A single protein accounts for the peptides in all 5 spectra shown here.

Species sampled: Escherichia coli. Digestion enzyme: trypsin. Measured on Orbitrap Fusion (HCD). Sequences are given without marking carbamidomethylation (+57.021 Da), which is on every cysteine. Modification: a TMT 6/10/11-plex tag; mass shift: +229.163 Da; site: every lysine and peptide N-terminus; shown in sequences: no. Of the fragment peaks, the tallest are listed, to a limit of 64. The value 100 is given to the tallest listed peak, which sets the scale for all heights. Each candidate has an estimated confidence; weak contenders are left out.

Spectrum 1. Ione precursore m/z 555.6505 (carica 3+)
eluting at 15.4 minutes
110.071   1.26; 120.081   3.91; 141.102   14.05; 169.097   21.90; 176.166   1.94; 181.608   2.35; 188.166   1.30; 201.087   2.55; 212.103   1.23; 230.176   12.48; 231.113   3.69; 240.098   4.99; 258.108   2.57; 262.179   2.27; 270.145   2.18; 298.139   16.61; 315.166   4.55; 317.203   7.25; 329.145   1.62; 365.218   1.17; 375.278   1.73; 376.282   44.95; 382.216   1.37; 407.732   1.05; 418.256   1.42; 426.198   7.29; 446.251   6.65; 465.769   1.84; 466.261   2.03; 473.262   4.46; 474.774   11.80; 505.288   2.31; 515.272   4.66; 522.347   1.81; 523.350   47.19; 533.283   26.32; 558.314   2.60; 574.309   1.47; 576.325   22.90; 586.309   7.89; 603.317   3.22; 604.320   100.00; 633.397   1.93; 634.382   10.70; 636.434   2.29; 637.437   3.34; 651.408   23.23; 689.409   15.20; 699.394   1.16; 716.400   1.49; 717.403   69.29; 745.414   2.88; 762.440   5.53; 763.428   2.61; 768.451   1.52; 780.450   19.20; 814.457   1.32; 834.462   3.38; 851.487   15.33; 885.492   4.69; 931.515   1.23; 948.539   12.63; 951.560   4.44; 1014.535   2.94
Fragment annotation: 376.282 = y1 +K, 523.350 = y2 +F, 262.179 = y2 2+, 651.408 = y3 +Q, 780.450 = y4 +E, 851.487 = y5 +A, 948.539 = y6 +P, 474.774 = y6 2+, 317.203 = b1 +S, 446.251 = b2 +E, 533.283 = b3 +S, 604.320 = b4 +A, 717.403 = b5 +I, 814.457 = b6 +P, 885.492 = b7 +A, 1014.535 = b8 +E, 633.397 = y3-H2O, 634.382 = y3-NH3, 762.440 = y4-H2O, 763.428 = y4-NH3, 382.216 = y4-NH3 2+, 834.462 = y5-NH3, 931.515 = y6-NH3, 465.769 = y6-H2O 2+, 466.261 = y6-NH3 2+, 558.314 = y8-NH3 2+, 515.272 = b3-H2O, 586.309 = b4-H2O, 699.394 = b5-H2O, 418.256 = a2, 505.288 = a3, 576.325 = a4, 689.409 = a5, 141.102 = int(PA-CO), 169.097 = int(PA), 201.087 = int(AE), 240.098 = int(EQ-H2O), 258.108 = int(EQ), 298.139 = int(PAE), 329.145 = int(AEQ), 426.198 = int(PAEQ), 120.081 = imm. F
Best hit: SESAIPAEQFK
Est. probability: 0.99

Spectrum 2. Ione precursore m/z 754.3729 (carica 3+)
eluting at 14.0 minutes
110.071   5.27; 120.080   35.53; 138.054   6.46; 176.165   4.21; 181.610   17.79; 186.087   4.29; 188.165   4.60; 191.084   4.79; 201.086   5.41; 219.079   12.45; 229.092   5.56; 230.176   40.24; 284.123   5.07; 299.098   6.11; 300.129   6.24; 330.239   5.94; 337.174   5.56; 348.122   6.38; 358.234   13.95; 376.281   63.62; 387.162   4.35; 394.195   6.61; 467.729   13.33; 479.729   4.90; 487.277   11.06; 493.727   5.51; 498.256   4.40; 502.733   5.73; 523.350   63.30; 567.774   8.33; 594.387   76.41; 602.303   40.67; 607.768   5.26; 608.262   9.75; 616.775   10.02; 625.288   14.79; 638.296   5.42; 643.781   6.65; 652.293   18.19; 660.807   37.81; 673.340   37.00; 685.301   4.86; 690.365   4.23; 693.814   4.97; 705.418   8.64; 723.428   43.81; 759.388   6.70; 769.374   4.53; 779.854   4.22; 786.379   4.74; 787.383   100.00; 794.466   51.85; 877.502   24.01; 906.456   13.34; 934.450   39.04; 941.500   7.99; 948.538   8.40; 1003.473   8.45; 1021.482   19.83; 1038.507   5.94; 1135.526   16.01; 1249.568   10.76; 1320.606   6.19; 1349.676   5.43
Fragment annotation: 376.281 = y1 +K, 523.350 = y2 +F, 594.387 = y3 +A, 723.428 = y4 +E, 794.466 = y5 +A, 941.500 = y6 +M[+15.9949], 358.234 = b1 +Q, 487.277 = b2 +E, 602.303 = b3 +D, 673.340 = b4 +A, 787.383 = b5 +N, 934.450 = b6 +F, 1021.482 = b7 +S, 1135.526 = b8 +N, 1249.568 = b9 +N, 1320.606 = b10 +A, 705.418 = y4-H2O, 877.502 = y6-CH4SO, 948.538 = y7-CH4SO, 498.256 = y7-NH3 2+, 786.379 = y12-NH3 2+, 769.374 = b5-H2O, 1003.473 = b7-H2O, 330.239 = a1, 759.388 = a5, 906.456 = a6, 186.087 = int(AN), 191.084 = int(AM[+15.9949]-CO), 201.086 = int(AE), 219.079 = int(AM[+15.9949]), 229.092 = int(NN), 300.129 = int(NNA), 348.122 = int(M[+15.9949]AE), 387.162 = int(SNNA), 120.080 = imm. F
Best hit: QEDANFSNNAM[+15.9949]AEAFK
Est. probability: 0.99

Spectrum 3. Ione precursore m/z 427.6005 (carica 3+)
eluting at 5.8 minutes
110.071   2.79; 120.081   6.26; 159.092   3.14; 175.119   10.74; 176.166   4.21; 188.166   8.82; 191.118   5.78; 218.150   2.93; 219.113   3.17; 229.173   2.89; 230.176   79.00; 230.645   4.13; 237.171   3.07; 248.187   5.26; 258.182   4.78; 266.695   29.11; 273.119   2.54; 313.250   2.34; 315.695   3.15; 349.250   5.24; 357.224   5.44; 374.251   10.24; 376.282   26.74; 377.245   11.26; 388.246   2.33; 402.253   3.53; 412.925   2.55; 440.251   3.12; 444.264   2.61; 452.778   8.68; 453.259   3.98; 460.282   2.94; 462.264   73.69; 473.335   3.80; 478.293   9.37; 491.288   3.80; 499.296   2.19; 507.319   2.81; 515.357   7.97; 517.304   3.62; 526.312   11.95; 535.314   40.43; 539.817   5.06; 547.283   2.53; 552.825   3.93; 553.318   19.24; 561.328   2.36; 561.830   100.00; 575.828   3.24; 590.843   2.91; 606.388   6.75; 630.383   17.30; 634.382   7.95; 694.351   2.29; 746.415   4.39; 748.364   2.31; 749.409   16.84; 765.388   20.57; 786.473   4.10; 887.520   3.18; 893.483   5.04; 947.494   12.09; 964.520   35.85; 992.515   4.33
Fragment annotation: 376.282 = y1 +K, 266.695 = y2 2+ +R, 402.253 = y5 2+ +GVD, 452.778 = y6 2+ +T, 377.245 = b1 +F, 478.293 = b2 +T, 535.314 = b3 +G, 634.382 = b4 +V, 749.409 = b5 +D, 453.259 = b6 2+ +R, 515.357 = y2-NH3, 258.182 = y2-NH3 2+, 630.383 = y3-NH3, 315.695 = y3-NH3 2+, 786.473 = y5-NH3, 887.520 = y6-NH3, 444.264 = y6-NH3 2+, 460.282 = b2-H2O, 517.304 = b3-H2O, 349.250 = a1, 507.319 = a3, 606.388 = a4, 120.081 = imm. F
Best hit: FTGVDRK
Est. probability: 0.99

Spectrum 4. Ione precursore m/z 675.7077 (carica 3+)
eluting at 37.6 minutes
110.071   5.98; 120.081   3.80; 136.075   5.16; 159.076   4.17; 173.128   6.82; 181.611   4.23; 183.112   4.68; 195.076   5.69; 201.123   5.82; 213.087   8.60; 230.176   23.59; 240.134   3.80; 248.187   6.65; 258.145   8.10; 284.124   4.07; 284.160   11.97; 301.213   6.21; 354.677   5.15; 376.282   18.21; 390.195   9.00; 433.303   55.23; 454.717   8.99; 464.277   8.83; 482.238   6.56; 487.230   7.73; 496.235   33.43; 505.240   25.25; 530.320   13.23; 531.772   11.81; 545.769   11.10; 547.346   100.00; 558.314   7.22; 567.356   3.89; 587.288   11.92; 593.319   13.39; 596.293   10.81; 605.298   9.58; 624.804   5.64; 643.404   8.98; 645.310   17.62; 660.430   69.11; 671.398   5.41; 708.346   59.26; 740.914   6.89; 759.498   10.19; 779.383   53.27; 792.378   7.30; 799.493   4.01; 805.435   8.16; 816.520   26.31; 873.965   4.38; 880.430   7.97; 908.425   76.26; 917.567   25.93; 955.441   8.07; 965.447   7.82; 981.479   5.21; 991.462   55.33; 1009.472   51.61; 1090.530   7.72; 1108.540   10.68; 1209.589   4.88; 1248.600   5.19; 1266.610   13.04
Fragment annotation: 376.282 = y1 +K, 433.303 = y2 +G, 547.346 = y3 +N, 660.430 = y4 +I, 759.498 = y5 +V, 816.520 = y6 +G, 917.567 = y7 +T, 301.213 = b1 +A, 464.277 = b2 +Y, 593.319 = b3 +E, 708.346 = b4 +D, 779.383 = b5 +A, 908.425 = b6 +E, 1009.472 = b7 +T, 1108.540 = b8 +V, 1209.589 = b9 +T, 1266.610 = b10 +G, 530.320 = y3-NH3, 643.404 = y4-NH3, 799.493 = y6-NH3, 991.462 = b7-H2O, 1090.530 = b8-H2O, 1248.600 = b10-H2O, 880.430 = a6, 981.479 = a7, 159.076 = int(TG), 173.128 = int(TV-CO), 183.112 = int(TV-H2O), 201.123 = int(TV), 240.134 = int(VTG-H2O), 258.145 = int(VTG), 136.075 = imm. Y
Best hit: AYEDAETVTGVINGK
Est. probability: 0.99

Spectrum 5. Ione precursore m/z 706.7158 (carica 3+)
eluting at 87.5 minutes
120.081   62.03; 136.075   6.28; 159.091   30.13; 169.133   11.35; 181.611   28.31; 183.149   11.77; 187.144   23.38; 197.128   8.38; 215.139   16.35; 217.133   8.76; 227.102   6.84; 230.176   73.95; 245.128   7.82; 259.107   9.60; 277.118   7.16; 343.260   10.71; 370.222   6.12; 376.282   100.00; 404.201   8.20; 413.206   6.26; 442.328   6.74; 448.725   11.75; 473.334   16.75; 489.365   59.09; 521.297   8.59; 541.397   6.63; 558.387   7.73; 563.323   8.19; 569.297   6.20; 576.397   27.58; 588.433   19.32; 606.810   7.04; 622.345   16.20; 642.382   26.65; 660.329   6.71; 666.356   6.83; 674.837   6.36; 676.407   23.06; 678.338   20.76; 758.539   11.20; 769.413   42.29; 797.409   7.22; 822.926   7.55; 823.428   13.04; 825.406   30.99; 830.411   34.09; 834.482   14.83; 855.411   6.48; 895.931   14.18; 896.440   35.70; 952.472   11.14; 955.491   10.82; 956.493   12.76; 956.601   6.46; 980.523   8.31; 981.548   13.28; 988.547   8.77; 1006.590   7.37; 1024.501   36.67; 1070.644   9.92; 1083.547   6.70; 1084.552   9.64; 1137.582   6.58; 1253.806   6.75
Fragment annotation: 376.282 = y1 +K, 489.365 = y2 +L, 576.397 = y3 +S, 834.482 = y5 +EE, 981.548 = y6 +F, 678.338 = b4, 825.406 = b5 +F, 896.440 = b6 +A, 1024.501 = b7 +Q, 1137.582 = b8 +L, 558.387 = y3-H2O, 660.329 = b4-H2O, 797.409 = a5, 120.081 = imm. F
Best hit: MTESFAQLFEESLK
Est. probability: 0.99

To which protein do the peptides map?
Small ribosomal subunit protein bS1 (rpsA, P0AG69).

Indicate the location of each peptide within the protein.
MTESFAQLFEESLK (1-14), SESAIPAEQFK (44-54), AYEDAETVTGVINGK (101-115), FTGVDRK (505-511), QEDANFSNNAMAEAFK (537-552).

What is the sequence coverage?
63 of 557 residues covered (11%).